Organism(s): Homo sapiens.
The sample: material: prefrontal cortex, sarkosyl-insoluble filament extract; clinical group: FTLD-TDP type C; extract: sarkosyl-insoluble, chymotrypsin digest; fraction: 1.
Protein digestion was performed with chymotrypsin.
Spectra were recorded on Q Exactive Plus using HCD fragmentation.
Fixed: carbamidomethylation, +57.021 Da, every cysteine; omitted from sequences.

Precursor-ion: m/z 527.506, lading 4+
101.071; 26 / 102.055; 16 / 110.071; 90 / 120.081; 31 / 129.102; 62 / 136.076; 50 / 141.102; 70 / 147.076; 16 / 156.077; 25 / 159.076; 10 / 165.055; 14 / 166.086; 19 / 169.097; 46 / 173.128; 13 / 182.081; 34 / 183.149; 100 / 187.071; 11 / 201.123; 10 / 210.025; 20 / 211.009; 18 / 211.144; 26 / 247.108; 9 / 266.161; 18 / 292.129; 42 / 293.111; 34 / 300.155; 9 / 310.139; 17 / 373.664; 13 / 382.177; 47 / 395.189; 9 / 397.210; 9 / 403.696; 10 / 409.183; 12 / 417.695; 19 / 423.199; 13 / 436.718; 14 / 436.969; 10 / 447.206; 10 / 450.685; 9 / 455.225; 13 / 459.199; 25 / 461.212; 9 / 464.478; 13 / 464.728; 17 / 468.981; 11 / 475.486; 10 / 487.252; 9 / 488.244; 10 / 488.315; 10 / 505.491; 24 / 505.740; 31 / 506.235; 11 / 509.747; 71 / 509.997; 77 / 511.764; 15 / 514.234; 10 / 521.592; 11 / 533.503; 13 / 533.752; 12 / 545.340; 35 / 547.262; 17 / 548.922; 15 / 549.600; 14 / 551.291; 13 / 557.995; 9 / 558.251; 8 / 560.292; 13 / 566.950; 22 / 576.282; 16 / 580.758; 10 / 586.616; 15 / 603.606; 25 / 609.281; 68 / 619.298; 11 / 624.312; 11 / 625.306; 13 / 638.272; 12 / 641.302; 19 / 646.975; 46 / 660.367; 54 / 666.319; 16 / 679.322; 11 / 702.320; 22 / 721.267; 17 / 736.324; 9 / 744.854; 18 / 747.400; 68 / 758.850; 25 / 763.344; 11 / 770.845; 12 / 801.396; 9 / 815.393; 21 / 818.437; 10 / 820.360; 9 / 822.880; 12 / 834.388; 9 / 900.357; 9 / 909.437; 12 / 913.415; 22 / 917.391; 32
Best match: APIGEVHKDDKPVNCHQY
Confidence: almost certain, 99%
Mods: only the fixed ones
Calculated monoisotopic mass: 2105.9953 Da
Matched intensity: 42%
Protein: Sarcoplasmic/endoplasmic reticulum calcium ATPase 2 (ATP2A2, P16615)
Location: 390-407
Taxon: Homo sapiens
Assignments: Q immonium = 101.07, E immonium = 102.06, H immonium = 110.07, Y immonium = 136.08, a2 = 141.10, b2 = 169.10, y1 = 182.08, y2-H2O = 292.13, y2-NH3 = 293.11, int(IGE) = 300.16, y2 = 310.14, int(GEVH) = 423.20, y7-NH3++ = 450.69, y7++ = 459.20, int(KDDK) = 487.25, y17++++ = 509.75, y17++++ M+1 = 510.00, y12+++ = 514.23, y13+++ = 547.26, y9++ = 580.76, y15+++ = 609.28, y10++ = 638.27, y16+++ = 646.98, y17+++ = 679.32, y11++ = 702.32, y5 = 721.27, y12++ = 770.85, y7-NH3 = 900.36, y15++ = 913.42, y7 = 917.39